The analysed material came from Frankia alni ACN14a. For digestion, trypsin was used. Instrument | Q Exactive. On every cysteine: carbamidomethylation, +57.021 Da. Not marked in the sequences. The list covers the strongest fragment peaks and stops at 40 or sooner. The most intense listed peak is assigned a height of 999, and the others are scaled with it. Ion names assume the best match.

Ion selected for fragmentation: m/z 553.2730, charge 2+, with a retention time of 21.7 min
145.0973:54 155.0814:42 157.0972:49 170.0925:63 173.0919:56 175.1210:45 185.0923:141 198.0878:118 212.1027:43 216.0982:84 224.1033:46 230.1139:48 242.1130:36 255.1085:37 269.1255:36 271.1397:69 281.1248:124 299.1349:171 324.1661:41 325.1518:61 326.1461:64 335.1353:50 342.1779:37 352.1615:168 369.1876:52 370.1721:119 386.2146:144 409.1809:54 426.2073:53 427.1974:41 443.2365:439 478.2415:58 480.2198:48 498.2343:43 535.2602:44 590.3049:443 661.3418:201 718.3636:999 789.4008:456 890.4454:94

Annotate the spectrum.
175.12 [y1], 386.21 [y4], 443.24 [y5], 590.30 [y6], 661.34 [y7], 718.36 [y8], 789.40 [y9], 890.45 [y10], 216.10 [b3], 369.19 [y4-NH3], 426.21 [y5-NH3], 198.09 [b3-H2O], 299.13 [b4-H2O], 370.17 [b5-H2O], 427.20 [b6-H2O], 498.23 [b7-H2O], 145.10 [int(TA-CO)], 155.08 [int(GP)], 173.09 [int(TA)], 212.10 [int(GPG)], 230.11 [int(TAG)], 269.13 [int(GPGG)]

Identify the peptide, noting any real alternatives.
1. GGTTAGAFGPGGR (high)

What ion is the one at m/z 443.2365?
m/z 443.2365 is y5: the last 5 residues (GPGGR), charge 1+.

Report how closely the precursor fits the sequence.
The theoretical value, m/z 553.2729, yields a relative error of +0.2 ppm.

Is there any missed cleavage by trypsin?
No site was missed.